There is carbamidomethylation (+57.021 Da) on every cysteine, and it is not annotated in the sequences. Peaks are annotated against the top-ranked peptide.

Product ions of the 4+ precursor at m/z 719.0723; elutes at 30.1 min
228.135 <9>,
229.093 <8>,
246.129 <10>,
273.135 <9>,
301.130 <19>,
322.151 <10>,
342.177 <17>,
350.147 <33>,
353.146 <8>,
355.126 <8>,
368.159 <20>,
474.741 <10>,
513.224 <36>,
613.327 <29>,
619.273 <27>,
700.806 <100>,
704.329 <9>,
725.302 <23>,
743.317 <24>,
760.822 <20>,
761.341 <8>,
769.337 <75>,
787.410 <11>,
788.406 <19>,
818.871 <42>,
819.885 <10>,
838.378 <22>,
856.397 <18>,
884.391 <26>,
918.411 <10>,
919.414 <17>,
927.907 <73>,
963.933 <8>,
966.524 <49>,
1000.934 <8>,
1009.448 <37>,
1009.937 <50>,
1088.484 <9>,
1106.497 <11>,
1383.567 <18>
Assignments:
- y3 2+, 246.129
- y7 2+, 474.741
- y10 2+, 700.806
- y11 2+, 769.337
- y11 3+, 513.224
- y13 2+, 884.391
- y14 2+, 927.907
- y15 2+, 1009.448
- b3, 368.159
- b6, 743.317
- b7, 856.397
- b9, 1106.497
- b10 2+, 619.273
- b13 2+, 818.871
- y10-NH3, 1383.567
- y11-NH3 2+, 760.822
- y15-NH3 2+, 1000.934
- b3-H2O, 350.147
- b6-H2O, 725.302
- b7-H2O, 838.378
- b9-H2O, 1088.484
- NL internal, 228.135
- NN internal, 229.093
- HY-CO internal, 273.135
- HY internal, 301.130
- NNL internal, 342.177
Rank 1: ETHFNNLYSMVHYCENITECRR
Conf.: confident, 99%
Theoretical neutral mass: 2872.2480 Da | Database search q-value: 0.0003 | Protein match: RecQ-like DNA helicase BLM (BLM, P54132) | Position in protein: 1017-1038 | Taxon: Homo sapiens | Measured neutral mass: 2872.260 Da | Order not shown by the fragments: E1-H3, F4-N6, C14-E15, N16-E19, C20-R22

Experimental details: Sampled organism(s): Homo sapiens. The sample: strain: HUDEP-2. The digestion used trypsin. Precursors were fragmented using HCD; instrument: Q Exactive.